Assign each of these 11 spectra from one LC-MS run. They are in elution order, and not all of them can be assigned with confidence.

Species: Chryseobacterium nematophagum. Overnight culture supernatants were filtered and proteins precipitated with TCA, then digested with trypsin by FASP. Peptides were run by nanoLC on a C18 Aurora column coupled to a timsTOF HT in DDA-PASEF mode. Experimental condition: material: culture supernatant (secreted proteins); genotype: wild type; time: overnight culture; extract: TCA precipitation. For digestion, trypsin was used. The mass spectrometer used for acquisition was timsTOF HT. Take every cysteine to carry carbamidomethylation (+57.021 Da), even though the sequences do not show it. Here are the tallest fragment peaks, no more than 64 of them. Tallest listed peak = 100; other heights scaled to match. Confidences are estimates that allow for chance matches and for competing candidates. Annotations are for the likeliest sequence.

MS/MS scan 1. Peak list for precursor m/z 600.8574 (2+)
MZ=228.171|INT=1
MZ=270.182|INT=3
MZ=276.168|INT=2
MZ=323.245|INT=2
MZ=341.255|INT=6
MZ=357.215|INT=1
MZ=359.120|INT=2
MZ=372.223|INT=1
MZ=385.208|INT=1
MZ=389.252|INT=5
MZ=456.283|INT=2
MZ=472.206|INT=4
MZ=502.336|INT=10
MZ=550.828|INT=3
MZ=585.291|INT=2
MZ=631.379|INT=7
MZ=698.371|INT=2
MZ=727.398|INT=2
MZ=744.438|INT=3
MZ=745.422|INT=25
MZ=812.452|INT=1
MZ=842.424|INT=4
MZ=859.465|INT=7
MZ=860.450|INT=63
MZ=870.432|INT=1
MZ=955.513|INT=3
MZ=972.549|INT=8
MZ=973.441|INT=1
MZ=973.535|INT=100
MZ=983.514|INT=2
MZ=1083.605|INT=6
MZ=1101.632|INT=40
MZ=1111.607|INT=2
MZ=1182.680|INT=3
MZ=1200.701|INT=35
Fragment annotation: 228.171 b(2) | 276.168 y(2) | 323.245 b(3)-18 | 341.255 b(3) | 372.223 y(3)-17 | 389.252 y(3) | 456.283 b(4) | 502.336 y(4) | 550.828 y(9)^2 | 744.438 y(6) | 859.465 y(7) | 972.549 y(8)
Sequences that fit:
* VKIDNQIITR picked at isotope +1: high
PTMs: none; Chemical formula: C52H94N16O16

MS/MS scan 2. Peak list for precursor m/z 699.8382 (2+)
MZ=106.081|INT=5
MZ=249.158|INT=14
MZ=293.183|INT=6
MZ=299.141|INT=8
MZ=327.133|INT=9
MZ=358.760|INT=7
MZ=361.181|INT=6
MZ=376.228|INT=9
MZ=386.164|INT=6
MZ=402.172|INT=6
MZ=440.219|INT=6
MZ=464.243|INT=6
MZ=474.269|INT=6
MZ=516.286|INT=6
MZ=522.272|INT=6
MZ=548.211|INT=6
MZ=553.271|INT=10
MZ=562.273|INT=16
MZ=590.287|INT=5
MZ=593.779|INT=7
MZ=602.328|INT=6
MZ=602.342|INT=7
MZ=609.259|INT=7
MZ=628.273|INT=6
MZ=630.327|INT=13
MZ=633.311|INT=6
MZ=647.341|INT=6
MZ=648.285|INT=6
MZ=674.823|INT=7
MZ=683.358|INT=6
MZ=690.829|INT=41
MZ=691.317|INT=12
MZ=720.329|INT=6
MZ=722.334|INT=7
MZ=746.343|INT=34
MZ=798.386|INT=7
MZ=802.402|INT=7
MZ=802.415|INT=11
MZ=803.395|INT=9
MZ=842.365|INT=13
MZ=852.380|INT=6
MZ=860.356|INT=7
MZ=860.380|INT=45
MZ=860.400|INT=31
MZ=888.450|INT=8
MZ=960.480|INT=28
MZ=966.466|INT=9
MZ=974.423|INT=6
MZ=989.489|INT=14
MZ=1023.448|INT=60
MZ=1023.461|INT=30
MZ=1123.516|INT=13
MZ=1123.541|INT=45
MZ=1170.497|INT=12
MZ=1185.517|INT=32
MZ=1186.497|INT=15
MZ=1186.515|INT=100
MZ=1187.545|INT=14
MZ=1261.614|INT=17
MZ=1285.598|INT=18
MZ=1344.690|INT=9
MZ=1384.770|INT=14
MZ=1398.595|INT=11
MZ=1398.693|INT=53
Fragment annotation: none
Sequences that fit: no peptide assigned

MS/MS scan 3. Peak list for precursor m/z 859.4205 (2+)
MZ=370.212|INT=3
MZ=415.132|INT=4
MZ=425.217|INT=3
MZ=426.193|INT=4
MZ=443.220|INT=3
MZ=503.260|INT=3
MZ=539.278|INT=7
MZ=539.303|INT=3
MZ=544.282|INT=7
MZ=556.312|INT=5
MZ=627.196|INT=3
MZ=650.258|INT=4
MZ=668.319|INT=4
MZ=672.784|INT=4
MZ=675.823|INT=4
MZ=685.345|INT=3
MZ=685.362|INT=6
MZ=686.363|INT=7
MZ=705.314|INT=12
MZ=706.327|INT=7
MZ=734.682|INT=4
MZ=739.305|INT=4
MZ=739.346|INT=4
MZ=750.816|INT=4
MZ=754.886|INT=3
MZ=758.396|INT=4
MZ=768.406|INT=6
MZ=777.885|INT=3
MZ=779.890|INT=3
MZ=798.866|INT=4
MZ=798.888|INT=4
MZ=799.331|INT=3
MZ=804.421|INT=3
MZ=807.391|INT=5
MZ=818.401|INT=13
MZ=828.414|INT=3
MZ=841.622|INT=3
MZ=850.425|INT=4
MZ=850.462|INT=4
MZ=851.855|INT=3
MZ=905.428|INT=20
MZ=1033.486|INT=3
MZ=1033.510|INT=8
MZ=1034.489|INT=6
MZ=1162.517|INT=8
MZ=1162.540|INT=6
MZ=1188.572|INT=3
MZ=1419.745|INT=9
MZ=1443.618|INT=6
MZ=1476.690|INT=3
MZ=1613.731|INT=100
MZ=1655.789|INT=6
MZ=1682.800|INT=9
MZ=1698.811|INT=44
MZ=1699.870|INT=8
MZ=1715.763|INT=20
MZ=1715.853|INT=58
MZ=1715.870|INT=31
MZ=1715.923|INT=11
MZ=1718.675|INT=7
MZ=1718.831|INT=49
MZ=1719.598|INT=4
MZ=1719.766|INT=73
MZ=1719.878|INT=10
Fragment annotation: none
Sequences that fit: no peptide assigned

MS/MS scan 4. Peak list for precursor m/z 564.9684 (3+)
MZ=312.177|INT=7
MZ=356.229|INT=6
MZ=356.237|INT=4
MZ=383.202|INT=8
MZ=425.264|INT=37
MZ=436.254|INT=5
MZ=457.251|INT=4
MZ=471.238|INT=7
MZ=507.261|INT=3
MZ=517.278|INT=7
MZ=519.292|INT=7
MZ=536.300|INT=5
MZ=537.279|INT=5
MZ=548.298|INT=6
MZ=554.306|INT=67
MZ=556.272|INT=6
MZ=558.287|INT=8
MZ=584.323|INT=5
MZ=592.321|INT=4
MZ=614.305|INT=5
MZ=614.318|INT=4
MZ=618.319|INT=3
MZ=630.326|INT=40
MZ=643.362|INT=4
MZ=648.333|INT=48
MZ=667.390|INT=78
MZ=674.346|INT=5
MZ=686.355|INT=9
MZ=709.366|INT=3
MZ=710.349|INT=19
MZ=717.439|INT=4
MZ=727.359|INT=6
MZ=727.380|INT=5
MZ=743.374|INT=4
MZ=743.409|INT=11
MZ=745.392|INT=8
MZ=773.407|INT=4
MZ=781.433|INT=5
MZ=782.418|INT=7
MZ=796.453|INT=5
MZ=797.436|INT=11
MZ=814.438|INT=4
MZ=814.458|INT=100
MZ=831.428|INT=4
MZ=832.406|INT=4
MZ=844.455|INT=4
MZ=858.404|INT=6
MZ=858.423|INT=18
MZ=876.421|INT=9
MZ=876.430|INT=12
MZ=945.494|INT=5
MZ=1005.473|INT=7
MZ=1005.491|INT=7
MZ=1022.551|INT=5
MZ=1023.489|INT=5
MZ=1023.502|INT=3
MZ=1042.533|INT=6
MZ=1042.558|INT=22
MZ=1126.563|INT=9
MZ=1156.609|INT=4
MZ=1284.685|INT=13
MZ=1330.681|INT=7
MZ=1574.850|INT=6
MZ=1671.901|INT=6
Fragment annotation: 312.177 y(2) | 425.264 y(3) | 536.300 y(4)-18 | 537.279 y(4)-17 | 554.306 y(4) | 618.319 b(5)-17 | 667.390 y(5) | 782.418 y(12)^2 | 796.453 y(6)-18 | 797.436 y(6)-17 | 814.458 y(6)
Sequences that fit:
* EYIKTPM(ox)FIEIHR: high
PTMs: oxidation on M7; Chemical formula: C78H121N19O21S; Precursor mass error: +7.6 ppm; Protein match: Gfo/Idh/MocA family oxidoreductase (D1631_12555, A0A3M7TK47)

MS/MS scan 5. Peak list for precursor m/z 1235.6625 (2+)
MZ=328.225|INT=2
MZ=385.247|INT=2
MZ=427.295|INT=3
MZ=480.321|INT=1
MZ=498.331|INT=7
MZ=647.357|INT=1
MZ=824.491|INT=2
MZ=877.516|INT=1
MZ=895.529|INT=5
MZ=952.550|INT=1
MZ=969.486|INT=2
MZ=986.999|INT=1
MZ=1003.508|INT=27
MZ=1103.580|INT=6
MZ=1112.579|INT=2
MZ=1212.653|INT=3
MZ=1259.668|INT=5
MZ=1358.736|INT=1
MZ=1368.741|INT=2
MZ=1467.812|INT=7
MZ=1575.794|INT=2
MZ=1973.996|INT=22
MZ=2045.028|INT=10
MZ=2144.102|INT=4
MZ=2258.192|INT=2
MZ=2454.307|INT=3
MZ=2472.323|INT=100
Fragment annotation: none
Sequences that fit: no reliable match
Several fragments fit a peptide of similar m/z: TLIVAPQTAGCVGVVPMQCLQVK, charge 2, m/z 1235.14; its peaks: 328.225 b(3) | 427.295 b(4) | 498.331 b(5) | 647.357 y(5) | 824.491 b(8) | 895.529 b(9) | 952.550 b(10) | 1003.508 y(8) | 1112.579 b(11)

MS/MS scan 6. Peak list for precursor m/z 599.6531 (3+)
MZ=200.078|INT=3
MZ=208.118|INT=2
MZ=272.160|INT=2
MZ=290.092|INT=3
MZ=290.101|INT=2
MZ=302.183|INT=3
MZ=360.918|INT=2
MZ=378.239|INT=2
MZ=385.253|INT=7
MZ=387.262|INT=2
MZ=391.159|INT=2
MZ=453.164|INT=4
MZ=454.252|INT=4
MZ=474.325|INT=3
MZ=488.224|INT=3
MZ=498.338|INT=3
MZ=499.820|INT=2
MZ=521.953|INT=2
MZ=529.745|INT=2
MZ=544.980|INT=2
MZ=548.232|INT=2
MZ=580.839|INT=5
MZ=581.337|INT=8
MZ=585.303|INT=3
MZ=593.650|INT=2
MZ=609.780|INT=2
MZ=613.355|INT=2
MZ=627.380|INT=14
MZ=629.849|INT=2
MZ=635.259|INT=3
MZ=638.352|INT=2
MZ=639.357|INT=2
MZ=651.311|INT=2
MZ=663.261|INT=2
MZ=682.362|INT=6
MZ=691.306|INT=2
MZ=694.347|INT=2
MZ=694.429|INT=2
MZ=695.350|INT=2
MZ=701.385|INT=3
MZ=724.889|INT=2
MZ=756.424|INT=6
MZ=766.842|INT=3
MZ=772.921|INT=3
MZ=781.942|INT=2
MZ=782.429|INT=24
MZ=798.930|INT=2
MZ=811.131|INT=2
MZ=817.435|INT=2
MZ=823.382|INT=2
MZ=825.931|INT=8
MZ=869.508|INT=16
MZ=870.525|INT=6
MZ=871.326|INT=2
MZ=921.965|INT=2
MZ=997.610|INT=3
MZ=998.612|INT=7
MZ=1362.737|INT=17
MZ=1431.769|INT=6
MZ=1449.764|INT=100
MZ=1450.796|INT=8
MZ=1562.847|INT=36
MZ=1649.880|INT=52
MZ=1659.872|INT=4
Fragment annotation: none
Sequences that fit: no reliable match

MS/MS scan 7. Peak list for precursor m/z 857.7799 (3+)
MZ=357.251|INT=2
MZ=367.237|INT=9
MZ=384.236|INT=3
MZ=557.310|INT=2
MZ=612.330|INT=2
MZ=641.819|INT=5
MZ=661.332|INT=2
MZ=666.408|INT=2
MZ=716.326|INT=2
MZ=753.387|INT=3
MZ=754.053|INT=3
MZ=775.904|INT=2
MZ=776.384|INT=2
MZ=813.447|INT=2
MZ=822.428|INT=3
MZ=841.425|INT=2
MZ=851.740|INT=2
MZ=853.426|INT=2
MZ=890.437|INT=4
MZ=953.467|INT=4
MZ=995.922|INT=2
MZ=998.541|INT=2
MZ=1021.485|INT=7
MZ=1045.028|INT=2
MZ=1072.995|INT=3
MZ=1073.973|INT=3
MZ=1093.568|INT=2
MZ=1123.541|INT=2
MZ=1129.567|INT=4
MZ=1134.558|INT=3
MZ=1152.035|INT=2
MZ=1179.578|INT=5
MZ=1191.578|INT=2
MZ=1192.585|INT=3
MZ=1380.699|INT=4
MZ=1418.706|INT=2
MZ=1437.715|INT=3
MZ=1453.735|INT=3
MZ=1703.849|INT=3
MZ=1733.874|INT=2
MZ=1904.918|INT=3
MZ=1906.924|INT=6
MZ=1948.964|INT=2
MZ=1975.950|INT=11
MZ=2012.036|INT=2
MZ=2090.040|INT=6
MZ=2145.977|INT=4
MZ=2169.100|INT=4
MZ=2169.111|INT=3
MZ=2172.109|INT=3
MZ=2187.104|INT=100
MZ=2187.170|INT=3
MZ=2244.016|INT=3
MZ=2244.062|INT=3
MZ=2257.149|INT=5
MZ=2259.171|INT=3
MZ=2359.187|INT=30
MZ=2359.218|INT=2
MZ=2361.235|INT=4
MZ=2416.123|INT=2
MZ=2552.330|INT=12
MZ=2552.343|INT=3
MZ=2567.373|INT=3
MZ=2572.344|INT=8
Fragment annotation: none
Sequences that fit: no confident match

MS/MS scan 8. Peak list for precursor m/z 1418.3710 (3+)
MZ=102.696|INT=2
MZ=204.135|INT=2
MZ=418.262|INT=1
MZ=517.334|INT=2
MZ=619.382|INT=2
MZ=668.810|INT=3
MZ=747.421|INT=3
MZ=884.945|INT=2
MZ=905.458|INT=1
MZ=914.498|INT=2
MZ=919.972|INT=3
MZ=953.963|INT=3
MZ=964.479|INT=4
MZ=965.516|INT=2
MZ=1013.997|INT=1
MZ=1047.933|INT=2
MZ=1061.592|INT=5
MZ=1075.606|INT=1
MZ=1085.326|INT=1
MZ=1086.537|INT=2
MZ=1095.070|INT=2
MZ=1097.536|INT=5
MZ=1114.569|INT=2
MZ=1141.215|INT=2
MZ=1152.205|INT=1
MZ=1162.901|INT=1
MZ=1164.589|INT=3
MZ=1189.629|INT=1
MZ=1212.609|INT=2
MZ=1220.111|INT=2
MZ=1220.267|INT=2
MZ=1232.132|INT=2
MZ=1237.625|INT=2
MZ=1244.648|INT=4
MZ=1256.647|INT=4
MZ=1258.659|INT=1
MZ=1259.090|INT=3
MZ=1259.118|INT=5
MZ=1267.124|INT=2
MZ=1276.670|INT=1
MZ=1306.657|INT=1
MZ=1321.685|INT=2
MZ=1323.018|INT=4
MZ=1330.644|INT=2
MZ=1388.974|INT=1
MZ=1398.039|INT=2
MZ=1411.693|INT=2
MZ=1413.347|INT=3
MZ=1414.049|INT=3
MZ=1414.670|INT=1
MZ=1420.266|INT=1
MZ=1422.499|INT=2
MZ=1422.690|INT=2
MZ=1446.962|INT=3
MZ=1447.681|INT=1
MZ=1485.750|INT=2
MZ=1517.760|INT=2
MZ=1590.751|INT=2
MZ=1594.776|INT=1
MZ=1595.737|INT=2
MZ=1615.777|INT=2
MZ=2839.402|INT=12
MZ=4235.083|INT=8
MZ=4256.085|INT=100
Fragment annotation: none
Sequences that fit: none found

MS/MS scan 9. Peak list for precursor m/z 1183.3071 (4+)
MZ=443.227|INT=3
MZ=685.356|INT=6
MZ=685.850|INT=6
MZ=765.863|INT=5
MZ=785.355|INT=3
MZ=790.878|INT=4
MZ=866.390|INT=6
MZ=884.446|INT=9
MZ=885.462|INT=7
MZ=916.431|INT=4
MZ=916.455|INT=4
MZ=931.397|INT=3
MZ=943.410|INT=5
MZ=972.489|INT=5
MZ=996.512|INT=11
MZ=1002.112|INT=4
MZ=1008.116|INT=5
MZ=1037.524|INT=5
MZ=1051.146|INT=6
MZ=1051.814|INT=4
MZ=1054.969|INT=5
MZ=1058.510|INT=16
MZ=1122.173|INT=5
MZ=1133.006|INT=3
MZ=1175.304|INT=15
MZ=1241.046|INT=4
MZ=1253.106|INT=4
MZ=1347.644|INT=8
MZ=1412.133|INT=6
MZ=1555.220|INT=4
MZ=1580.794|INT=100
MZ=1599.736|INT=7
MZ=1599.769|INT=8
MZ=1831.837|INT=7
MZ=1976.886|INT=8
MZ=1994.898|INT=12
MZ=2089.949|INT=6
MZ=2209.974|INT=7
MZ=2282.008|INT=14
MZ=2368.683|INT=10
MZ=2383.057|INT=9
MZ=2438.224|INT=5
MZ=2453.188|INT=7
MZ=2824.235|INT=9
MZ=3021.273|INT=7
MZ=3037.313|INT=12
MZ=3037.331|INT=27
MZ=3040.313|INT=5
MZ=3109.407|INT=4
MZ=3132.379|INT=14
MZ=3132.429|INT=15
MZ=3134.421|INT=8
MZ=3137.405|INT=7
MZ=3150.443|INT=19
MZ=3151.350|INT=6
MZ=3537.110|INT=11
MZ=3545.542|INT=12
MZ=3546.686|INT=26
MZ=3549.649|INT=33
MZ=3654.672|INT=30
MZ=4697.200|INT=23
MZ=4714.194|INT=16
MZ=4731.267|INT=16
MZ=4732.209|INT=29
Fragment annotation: none
Sequences that fit: no peptide assigned

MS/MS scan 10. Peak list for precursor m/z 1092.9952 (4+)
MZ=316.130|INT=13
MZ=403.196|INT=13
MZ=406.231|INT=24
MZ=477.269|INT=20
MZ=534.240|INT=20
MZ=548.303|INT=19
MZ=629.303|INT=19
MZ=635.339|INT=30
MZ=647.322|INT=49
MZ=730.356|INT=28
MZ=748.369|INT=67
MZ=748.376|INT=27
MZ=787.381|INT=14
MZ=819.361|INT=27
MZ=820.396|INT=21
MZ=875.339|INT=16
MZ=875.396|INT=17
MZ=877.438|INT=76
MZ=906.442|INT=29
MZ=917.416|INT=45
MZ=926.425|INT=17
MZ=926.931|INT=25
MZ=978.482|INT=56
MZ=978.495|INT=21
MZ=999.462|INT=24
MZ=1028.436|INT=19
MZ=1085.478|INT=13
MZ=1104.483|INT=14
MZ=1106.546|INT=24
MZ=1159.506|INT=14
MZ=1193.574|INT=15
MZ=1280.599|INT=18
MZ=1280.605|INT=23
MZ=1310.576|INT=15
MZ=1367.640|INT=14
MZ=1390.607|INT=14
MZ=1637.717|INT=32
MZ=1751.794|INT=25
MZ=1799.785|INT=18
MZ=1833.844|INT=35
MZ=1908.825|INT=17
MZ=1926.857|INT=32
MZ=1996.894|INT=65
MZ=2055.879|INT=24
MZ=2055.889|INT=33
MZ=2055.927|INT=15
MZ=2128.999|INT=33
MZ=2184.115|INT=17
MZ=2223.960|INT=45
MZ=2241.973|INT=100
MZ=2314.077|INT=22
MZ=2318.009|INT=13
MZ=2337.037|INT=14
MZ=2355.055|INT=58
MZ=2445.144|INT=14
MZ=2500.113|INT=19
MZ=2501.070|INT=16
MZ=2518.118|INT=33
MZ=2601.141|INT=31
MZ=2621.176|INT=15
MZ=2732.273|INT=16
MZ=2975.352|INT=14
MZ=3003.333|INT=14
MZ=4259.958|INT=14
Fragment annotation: none
Sequences that fit: not identified

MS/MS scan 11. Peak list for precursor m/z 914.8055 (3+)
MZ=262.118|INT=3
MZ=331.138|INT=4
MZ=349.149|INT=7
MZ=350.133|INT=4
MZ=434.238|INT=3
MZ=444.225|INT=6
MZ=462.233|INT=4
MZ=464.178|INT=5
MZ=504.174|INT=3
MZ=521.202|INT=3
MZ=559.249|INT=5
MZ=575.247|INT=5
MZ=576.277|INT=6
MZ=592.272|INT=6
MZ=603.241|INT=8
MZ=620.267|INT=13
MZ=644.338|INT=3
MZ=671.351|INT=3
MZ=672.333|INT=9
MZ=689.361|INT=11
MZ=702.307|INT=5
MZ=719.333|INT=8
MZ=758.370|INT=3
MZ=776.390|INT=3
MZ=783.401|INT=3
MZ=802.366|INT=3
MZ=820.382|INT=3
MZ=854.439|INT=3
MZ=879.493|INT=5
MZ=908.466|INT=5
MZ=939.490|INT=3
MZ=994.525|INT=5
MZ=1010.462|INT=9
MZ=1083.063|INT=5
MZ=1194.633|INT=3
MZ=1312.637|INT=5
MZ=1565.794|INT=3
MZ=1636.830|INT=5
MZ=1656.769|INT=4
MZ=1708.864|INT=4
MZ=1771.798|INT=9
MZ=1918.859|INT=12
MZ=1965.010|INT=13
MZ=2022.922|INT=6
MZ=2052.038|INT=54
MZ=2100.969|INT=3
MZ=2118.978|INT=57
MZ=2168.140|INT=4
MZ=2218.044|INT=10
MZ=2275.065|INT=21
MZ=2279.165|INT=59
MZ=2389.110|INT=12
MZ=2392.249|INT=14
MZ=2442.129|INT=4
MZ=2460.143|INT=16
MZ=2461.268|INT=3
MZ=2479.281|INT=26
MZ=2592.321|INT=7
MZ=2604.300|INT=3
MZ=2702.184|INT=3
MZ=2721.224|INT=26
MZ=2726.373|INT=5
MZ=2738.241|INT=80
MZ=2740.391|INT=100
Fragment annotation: none
Sequences that fit: none found
Several fragments fit a peptide of similar m/z: FNSINISSGIAAANWSIDTGALKFDK, charge 3, m/z 914.14; its peaks: 262.118 b(2) | 349.149 b(3) | 462.233 b(4) | 576.277 b(5) | 689.361 b(6) | 776.390 b(7) | 879.493 y(8) | 994.525 y(9) | 1194.633 y(11) | 1565.794 y(14) | 1636.830 y(15) | 1965.010 y(19) | 2052.038 y(20) | 2279.165 y(22) | 2392.249 y(23) | 2479.281 y(24)